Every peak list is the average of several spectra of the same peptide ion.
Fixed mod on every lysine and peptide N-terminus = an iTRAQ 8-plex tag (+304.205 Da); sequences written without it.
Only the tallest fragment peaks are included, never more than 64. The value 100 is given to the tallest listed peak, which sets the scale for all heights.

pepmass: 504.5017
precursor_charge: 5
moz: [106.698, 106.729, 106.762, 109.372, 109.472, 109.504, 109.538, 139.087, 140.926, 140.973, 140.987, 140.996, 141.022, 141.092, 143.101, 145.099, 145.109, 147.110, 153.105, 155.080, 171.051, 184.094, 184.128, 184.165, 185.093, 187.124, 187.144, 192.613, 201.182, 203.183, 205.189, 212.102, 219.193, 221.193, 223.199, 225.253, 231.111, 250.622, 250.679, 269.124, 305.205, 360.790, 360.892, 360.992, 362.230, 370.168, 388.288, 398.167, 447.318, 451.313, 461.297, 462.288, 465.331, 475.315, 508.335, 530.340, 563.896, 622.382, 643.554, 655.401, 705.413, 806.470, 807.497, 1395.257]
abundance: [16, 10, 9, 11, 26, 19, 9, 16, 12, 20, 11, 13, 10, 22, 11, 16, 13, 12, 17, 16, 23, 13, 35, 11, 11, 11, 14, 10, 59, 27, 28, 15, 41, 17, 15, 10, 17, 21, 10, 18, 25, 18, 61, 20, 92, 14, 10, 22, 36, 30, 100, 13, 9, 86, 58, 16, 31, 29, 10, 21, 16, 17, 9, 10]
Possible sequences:
1) GIFTTLPKPGGGEFGK, 90%
Modified residues: only the fixed ones; Molecular formula: C96[13C]21H188N27[15N]3O30; Taxon: Arabidopsis thaliana; Order not fixed by the main ion series: T4-E13
Peak assignments: {"451.31": "y1", "508.34": "y2", "655.40": "y3", "362.23": "b1", "475.32": "b2", "622.38": "b3", "705.41": "b4-H2O", "806.47": "b5-H2O", "447.32": "a2", "212.10": "internal-PGG", "269.12": "internal-PGGG", "398.17": "internal-PGGGE", "305.21": "whole tag"}

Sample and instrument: Species: Arabidopsis thaliana. The technique used to fragment the peptides was HCD.